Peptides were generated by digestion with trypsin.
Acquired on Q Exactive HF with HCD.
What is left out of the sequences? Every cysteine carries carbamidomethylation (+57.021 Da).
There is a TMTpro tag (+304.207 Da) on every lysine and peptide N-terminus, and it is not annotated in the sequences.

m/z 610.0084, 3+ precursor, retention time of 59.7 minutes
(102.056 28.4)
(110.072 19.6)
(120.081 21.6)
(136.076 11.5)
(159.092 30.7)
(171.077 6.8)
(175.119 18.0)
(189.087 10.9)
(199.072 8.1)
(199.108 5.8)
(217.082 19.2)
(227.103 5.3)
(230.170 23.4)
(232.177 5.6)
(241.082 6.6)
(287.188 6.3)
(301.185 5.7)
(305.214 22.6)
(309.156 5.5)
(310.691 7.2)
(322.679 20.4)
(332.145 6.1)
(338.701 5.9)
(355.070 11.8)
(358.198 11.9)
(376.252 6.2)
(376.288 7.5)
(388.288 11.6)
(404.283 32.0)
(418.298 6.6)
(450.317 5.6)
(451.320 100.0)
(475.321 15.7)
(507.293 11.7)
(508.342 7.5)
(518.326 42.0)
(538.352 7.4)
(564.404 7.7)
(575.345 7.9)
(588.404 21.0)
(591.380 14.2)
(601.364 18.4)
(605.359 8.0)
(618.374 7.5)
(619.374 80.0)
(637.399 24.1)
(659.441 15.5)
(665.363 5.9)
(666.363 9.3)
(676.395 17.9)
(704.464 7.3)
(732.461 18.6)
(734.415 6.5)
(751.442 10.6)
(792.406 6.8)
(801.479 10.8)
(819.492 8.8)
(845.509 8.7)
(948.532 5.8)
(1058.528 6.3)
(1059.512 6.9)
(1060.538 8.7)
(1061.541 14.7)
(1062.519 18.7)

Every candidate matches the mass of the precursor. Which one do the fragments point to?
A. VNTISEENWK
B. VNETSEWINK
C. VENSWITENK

VNTISEENWK, listed as A. Matched b and y ion counts: 9 for A, 3 for B and 3 for C.

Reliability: confident, 99%
Ions assigned:
E immonium	102.056
W immonium	159.092
internal-SE-CO	189.087
internal-SE-H2O	199.072
internal-SE	217.082
cleaved tag	305.214
y2-NH3++	310.691
a1	376.288
b1	404.283
y1	451.320
b2	518.326
a3	591.380
b3-H2O	601.364
b3	619.374
y2	637.399
a4	704.464
b4	732.461
y3-NH3	734.415
y3	751.442
b5-H2O	801.479
b5	819.492
b6	948.532